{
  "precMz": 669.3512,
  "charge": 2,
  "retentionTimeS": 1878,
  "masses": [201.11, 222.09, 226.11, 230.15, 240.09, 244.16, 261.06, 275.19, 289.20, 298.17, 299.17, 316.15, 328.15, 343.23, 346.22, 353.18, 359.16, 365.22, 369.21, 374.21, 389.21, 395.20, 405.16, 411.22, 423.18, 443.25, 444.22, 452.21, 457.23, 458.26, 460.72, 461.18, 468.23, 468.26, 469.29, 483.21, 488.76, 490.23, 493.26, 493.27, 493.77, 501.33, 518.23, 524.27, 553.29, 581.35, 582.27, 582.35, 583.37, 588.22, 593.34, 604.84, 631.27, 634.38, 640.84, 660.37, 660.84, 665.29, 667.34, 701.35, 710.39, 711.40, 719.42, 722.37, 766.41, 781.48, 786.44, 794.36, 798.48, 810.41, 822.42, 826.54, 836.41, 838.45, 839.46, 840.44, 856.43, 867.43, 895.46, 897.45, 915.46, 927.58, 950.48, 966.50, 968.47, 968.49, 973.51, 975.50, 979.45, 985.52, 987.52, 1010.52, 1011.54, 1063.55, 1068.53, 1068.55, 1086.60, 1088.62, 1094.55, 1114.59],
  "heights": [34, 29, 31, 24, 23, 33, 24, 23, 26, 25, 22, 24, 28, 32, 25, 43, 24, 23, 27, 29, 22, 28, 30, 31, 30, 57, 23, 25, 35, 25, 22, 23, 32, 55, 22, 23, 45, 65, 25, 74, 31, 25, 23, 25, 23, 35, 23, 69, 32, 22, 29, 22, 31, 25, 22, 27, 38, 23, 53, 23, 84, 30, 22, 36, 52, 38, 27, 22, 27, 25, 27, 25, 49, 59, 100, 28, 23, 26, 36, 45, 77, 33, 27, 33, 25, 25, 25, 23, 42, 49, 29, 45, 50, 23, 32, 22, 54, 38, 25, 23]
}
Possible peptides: {"(-17.03)-QQLFQELHGVR": "secure"}
PTMs: cyclisation to pyroglutamate on the N-terminus | Calculated monoisotopic mass: 1336.6888 Da | Precursor error: -0.7 ppm | Share of listed intensity explained: 16% | From protein: Chaperone Ric-8A (Ric8a, Q3TIR3) | Protein positions: 180-190 | Precursor neutral mass: 1336.688 Da | Residues whose order the peaks leave open: Q1-Q2, H8-R11
Fragment ions: y(4) (468.26), y(5) (581.35), y(6) (710.39), y(7) (838.45), y(8) (985.52), y(8)^2 (493.26), b(2) (240.09), b(3) (353.18), y(7)-17^2 (411.22), y(8)-17 (968.49), y(10)-18^2 (604.84), b(2)-18 (222.09), precursor-17^2 (660.84)

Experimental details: The specimen is from Mus musculus. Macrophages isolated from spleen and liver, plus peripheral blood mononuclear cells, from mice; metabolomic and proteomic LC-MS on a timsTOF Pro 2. The sample: material: spleen macrophages; health: beta-thalassemia; genotype: Hbbth3/+ (heterozygous beta1/beta2 globin deletion). Peptides were generated by digestion with trypsin. The instrument in this experiment was timsTOF Pro 2.